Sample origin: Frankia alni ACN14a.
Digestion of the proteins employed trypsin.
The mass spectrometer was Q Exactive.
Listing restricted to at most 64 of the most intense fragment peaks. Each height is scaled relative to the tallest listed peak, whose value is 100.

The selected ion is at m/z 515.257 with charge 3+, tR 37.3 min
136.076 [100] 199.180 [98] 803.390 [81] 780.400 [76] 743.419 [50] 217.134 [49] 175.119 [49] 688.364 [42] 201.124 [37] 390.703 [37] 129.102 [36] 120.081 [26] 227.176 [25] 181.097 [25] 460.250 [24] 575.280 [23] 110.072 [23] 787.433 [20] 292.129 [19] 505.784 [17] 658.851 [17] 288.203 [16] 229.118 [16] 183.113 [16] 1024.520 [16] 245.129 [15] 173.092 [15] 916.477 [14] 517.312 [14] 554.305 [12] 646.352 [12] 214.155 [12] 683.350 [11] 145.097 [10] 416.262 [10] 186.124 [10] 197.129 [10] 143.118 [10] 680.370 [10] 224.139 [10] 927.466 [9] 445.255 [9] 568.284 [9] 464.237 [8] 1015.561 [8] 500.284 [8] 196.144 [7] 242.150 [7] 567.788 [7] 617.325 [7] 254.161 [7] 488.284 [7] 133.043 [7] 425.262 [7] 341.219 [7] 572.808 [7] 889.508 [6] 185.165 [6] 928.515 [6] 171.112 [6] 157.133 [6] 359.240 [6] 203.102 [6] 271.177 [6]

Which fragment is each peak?
* 110.072 = imm. H
* 120.081 = imm. F
* 136.076 = imm. Y
* 175.119 = y1
* 201.124 = a2
* 229.118 = b2
* 271.177 = y2-NH3
* 288.203 = y2
* 390.703 = y6++
* 425.262 = y3
* 464.237 = y7++
* 554.305 = y4
* 567.788 = y9-H2O++
* 568.284 = y9-NH3++
* 683.350 = y5
* 780.400 = y6
* 927.466 = y7
* 1024.520 = y8

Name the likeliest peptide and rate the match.
1) EVYQPFPEEHLR | 99%

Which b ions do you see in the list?
b2.

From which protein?
Glutamate synthase, small subunit, nucleotide-binding, 4Fe-4S protein (gltD, Q0RFY4), residues 42 to 53.

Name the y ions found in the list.
y1, y2, y3, y4, y5, y6, y7 and y8.

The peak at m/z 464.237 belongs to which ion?
m/z 464.237 = y7++; the last 7 residues (FPEEHLR), charge 2+.